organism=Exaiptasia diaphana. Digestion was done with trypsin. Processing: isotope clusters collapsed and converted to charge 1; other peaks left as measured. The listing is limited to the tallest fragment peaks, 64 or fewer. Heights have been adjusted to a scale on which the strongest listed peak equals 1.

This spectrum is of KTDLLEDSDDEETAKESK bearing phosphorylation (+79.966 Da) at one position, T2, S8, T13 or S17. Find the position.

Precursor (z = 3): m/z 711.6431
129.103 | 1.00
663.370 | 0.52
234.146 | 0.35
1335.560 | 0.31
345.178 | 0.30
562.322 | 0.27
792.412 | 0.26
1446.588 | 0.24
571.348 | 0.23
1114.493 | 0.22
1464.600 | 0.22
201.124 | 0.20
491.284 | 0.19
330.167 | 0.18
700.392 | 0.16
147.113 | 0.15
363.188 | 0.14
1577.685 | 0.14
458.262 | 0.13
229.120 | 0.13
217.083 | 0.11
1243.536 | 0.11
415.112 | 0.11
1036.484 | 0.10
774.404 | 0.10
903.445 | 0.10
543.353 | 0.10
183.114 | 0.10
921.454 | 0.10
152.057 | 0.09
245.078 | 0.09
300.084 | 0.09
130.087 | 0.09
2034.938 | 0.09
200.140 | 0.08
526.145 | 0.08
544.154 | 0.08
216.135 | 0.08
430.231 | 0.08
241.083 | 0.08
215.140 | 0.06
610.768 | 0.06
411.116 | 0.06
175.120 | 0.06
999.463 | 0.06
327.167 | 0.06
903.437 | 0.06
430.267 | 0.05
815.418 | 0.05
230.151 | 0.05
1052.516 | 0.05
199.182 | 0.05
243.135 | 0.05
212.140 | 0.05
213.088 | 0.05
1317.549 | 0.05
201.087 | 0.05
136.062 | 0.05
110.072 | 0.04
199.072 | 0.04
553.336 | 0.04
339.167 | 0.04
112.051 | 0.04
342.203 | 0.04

The evidence from y6 at 663.370, y7 at 792.412 and y9 at 1036.484 fits S8 and not T13. The fragment evidence, b4 at 458.262, b5 at 571.348 and b6 at 700.392, agrees with S8 but not with T2. y2 at 234.146, y5 at 562.322 and y6 at 663.370 will fit S8 but will not fit S17. The modification is assigned to S8: KTDLLEDS(+79.97)DDEETAKESK.

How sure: 99%
Peak assignments:
m/z 129.10: y1-H2O
m/z 130.09: y1-NH3
m/z 147.11: y1
m/z 199.07: internal TD-H2O
m/z 200.14: internal AK
m/z 201.12: internal DL-CO
m/z 212.14: b2-H2O
m/z 215.14: internal LE-CO
m/z 216.14: y2-H2O
m/z 217.08: internal TD
m/z 229.12: internal DL
m/z 230.15: b2
m/z 234.15: y2
m/z 243.14: internal LE
m/z 245.08: internal ED
m/z 327.17: b3-H2O
m/z 330.17: internal TDL
m/z 342.20: internal DLL
m/z 345.18: b3
m/z 363.19: y3
m/z 430.23: internal ETAK
m/z 430.27: a4
m/z 458.26: b4
m/z 491.28: y4
m/z 543.35: a5
m/z 553.34: b5-H2O
m/z 562.32: y5
m/z 571.35: b5
m/z 610.77: y11-H3PO4 2+
m/z 663.37: y6
m/z 700.39: b6
m/z 774.40: y7-H2O
m/z 792.41: y7
m/z 815.42: b7
m/z 903.45: y8-H2O
m/z 921.45: y8
m/z 999.46: b9-H3PO4
m/z 1036.48: y9
m/z 1114.49: b10-H3PO4
m/z 1243.54: b11-H3PO4
m/z 1335.56: y12-H3PO4
m/z 1464.60: y13-H3PO4
m/z 1577.69: y14-H3PO4